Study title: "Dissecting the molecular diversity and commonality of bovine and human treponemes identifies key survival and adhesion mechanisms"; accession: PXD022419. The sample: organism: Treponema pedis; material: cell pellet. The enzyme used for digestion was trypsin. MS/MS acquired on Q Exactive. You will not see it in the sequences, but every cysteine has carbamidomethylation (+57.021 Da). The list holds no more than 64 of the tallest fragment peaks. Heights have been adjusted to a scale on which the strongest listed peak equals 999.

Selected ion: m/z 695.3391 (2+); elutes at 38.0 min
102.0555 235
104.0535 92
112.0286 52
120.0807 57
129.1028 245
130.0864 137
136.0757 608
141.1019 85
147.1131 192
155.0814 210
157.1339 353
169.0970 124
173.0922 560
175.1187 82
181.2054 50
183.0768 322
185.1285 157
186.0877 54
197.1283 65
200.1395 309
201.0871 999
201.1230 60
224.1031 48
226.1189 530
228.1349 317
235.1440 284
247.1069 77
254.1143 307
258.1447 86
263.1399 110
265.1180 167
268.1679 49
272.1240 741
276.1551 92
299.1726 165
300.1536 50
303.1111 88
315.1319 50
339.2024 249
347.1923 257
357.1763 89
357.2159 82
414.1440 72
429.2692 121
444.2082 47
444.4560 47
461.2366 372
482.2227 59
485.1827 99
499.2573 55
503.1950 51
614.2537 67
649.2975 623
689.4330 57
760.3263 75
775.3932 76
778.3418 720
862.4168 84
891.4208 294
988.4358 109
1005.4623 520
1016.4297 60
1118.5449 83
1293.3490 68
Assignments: 147.1131 y_1, 276.1551 y_2, 347.1923 y_3, 461.2366 y_4, 649.2975 y_6, 778.3418 y_7, 891.4208 y_8, 1005.4623 y_9, 1118.5449 y_10, 201.0871 b_2, 272.1240 b_3, 499.2573 b_5, 129.1028 y_1-H2O, 130.0864 y_1-NH3, 258.1447 y_2-H2O, 444.2082 y_4-NH3, 760.3263 y_7-H2O, 988.4358 y_9-NH3, 183.0768 b_2-H2O, 254.1143 b_3-H2O, 482.2227 b_5-NH3, 102.0555 a_1, 173.0922 a_2, 157.1339 int AI-CO, 185.1285 int AI, 186.0877 int NA, 200.1395 int IN-CO, 228.1349 int IN, 299.1726 int AIN, 300.1536 int IEG, 303.1111 int GMN, 315.1319 int NAE, 357.1763 int NIE, 104.0535 immonium M
Suggested sequence: EAAINIEGMNAEK, very high
Modified residues: none
Chemical formula: C57H96N16O22S
Cleavages seen: 10 of 12
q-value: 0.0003
Protein: (Fe-S)-binding protein (TPE_1245, S5ZU81)
Position in protein: 532-544
Precursor neutral mass: 1388.664 Da
Order not shown by the fragments: E1-A2, G8-M9